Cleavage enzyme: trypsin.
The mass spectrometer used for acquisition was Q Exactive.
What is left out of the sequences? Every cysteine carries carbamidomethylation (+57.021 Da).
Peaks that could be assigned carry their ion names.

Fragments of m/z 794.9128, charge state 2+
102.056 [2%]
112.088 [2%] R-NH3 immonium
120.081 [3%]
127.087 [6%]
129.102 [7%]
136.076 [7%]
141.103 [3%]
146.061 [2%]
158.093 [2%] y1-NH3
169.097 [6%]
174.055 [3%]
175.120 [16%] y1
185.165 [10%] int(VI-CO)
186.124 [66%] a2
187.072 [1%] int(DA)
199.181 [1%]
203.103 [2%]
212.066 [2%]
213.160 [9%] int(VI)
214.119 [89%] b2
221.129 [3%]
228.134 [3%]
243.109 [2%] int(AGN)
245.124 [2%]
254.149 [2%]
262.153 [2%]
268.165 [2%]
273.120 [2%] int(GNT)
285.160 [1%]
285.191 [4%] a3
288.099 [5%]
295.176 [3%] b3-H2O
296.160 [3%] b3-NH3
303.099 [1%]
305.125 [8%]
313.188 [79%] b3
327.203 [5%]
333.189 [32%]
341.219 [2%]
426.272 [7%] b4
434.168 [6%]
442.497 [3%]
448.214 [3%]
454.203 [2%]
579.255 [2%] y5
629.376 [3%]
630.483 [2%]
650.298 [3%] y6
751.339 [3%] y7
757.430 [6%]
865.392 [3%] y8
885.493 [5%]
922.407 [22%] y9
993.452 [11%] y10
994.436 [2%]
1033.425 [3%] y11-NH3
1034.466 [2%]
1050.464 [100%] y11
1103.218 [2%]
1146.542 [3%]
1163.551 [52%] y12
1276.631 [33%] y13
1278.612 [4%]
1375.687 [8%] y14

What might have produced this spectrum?
1. NVVILGAGNTAM[+15.9949]DAAR [99%]

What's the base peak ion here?
Assignment for m/z 1050.464: y11, i.e. the last 11 residues (GAGNTAMDAAR), charge 1+.

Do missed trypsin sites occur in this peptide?
Count: 0.

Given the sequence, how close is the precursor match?
Calculated m/z 794.9092 implies an error of +4.5 ppm.

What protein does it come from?
4Fe-4S ferredoxin-type domain-containing protein (HMPREF9195_02062, A0AA87TFS3, Treponema medium), residues 667 to 682.